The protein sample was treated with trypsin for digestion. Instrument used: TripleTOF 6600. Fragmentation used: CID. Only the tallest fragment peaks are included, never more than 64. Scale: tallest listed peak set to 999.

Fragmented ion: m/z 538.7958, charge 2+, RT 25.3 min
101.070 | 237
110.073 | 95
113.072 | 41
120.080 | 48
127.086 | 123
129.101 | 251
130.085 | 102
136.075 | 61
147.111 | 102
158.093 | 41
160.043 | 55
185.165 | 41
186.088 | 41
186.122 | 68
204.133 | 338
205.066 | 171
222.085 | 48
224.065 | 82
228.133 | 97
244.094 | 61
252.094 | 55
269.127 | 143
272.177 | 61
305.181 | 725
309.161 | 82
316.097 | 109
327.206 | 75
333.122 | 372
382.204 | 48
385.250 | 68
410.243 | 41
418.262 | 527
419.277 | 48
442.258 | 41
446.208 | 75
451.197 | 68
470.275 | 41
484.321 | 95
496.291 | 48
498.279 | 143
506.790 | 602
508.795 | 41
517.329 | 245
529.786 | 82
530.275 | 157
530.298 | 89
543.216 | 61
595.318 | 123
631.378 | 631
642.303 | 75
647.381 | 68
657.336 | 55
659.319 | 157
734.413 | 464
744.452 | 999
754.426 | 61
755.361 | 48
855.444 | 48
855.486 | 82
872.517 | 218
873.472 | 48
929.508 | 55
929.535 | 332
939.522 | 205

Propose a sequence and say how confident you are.
M(ox)GQLNVLTGK 99%

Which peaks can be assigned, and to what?
101.070: immonium Q; 129.101: y1-H2O; 130.085: y1-NH3; 147.111: y1; 158.093: internal GQ-CO; 186.088: internal GQ; 186.122: y2-H2O; 204.133: y2; 205.066: b2; 228.133: internal LN; 305.181: y3; 316.097: b3-NH3; 333.122: b3; 418.262: y4; 446.208: b4; 506.790: parent-CH4SO²⁺; 517.329: y5; 529.786: parent-H2O²⁺; 530.275: parent-NH3²⁺; 543.216: b5-NH3; 595.318: b6-CH4SO; 631.378: y6; 642.303: b6-NH3; 659.319: b6; 744.452: y7; 755.361: b7-NH3; 855.444: b8-H2O; 855.486: y8-NH3; 872.517: y8; 929.535: y9

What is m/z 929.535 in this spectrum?
m/z 929.535 corresponds to y9, i.e. the last 9 residues (GQLNVLTGK), charge 1+.

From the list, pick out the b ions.
b2, b3, b4 and b6.